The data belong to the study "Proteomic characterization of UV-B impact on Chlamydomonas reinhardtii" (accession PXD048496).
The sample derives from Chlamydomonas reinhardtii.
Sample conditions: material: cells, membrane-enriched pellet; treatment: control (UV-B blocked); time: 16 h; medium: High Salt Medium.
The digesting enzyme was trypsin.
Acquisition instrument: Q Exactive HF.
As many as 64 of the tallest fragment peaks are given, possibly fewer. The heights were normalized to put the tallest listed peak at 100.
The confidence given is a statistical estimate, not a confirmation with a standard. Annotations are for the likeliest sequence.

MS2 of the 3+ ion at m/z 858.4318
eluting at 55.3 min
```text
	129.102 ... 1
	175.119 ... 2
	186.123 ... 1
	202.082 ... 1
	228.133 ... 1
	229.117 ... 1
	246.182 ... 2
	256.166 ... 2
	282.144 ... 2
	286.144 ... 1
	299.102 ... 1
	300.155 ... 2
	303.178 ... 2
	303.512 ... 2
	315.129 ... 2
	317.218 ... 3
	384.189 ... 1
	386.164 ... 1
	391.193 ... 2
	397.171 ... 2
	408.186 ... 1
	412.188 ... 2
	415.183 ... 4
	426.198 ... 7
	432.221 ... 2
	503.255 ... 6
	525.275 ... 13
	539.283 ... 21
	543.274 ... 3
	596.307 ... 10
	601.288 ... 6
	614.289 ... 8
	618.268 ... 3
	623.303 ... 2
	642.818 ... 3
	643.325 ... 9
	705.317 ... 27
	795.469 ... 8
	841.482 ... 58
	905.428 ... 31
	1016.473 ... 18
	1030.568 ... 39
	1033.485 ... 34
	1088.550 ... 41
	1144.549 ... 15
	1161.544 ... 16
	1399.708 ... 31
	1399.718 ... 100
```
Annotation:
mz,ion
175.119,y1
229.117,b2
282.144,b3-18
300.155,b3
397.171,b4-18
415.183,b4
614.289,b6
642.818,y11-18^2
643.325,y5
1088.550,y9
1399.708,y12
What it could be:
- (fo)-LSADQAAYINVPVDGPYKPAHYR - unlikely, 30%
- LS(fo)ADQAAYINVPVDGPYKPAHYR - unlikely, 5%
- none of these - likely, 65%
Observed mass: 2572.274 Da